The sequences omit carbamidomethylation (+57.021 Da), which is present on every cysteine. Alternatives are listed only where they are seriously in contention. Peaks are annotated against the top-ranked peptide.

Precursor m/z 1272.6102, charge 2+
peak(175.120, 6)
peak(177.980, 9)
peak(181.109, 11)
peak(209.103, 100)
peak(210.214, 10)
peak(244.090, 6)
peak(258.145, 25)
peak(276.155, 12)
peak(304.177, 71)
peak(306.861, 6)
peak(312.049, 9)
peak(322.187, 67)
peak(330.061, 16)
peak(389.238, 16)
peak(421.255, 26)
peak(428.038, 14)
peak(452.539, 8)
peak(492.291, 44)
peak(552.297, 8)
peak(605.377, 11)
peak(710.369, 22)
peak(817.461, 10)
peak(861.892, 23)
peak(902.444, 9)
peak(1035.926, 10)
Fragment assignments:
276.16 y2
389.24 y3
552.30 y4
710.37 y6
209.10 b2
322.19 b3
421.26 b4
492.29 b5
605.38 b6
258.15 y2-H2O
304.18 b3-H2O
817.46 b8-H2O
181.11 a2
Proposed sequence: HAIVAITEHMCDVDELASYIEK
Probability correct: 90%
Modifications: only the fixed ones
Elemental formula: C110H174N28O37S2
Theoretical neutral mass: 2543.2036 Da
Backbone bonds with an ion: 9 of 21
Residues whose order the peaks leave open: H1-A2, T7-L16, A17-S18, E21-K22

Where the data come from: Runs appear to be phosphoproteomic analyses (HAMMOC phosphopeptide enrichment) of Klebsiella pneumoniae and a magA-related sample. Proteolysis: trypsin.